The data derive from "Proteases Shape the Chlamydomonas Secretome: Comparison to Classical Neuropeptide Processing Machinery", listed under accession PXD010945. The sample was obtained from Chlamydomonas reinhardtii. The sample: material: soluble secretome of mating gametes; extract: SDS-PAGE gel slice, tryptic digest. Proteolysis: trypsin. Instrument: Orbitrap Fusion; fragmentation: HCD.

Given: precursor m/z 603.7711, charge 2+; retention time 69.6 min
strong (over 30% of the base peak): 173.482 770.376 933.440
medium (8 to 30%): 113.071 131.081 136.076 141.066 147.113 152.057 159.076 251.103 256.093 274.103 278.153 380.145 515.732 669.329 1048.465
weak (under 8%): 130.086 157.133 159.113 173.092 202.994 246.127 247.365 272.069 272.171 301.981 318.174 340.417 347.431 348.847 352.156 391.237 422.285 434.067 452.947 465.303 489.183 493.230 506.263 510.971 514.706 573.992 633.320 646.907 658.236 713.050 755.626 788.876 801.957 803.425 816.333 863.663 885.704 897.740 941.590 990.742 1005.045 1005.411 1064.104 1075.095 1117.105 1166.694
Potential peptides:
  GTDYTYDLMK (99%)
Elemental formula: C53H79N11O19S
Precursor error: +0.2 ppm
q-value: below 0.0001
Residues the ladder does not order: G1-T2
Peak annotations: 130.086 -> y1-17; 131.081 -> a2; 136.076 -> imm(Y); 141.066 -> b2-18; 147.113 -> y1; 159.076 -> b2; 256.093 -> b3-18; 274.103 -> b3; 278.153 -> y2; 380.145 -> internal-TDY; 391.237 -> y3; 493.230 -> internal-TYDL; 506.263 -> y4; 515.732 -> y8-18^2; 669.329 -> y5; 770.376 -> y6; 933.440 -> y7; 1048.465 -> y8